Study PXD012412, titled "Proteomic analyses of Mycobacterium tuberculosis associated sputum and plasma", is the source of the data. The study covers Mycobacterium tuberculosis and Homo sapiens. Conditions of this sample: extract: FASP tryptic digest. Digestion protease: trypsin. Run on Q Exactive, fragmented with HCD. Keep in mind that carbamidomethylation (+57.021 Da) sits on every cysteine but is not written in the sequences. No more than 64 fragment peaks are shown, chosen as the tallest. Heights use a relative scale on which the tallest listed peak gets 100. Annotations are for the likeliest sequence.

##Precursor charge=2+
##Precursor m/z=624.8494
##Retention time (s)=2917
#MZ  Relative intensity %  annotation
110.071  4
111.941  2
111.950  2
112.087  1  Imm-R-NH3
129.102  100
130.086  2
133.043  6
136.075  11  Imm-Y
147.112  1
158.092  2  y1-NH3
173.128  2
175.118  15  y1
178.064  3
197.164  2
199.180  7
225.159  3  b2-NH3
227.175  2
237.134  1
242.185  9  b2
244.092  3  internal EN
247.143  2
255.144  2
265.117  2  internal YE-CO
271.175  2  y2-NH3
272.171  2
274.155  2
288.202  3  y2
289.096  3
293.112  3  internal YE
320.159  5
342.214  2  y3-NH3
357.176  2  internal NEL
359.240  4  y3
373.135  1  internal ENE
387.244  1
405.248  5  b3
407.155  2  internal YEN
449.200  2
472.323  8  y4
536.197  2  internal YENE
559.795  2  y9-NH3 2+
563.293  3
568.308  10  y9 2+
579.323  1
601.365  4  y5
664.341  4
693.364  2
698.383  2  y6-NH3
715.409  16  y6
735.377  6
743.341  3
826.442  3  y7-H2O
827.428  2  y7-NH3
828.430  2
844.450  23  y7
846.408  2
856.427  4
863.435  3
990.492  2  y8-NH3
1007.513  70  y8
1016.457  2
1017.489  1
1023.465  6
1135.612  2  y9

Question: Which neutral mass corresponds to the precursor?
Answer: 1247.684 Da, the result of (m/z minus 1.00728) times 2.

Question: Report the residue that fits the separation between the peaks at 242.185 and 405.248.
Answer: It works out to 163.063, which fits tyrosine (Y) (residue mass 163.063).

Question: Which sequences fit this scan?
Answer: LKYENELALR
Assignment confidence: very strong, 99%
Another precursor seems to contribute: LICQATGFSPR (2+, m/z 625.32): b2 227.175, y2 272.171, y5 563.293, y6 664.341, y7 735.377, y8 863.435, y9 1023.465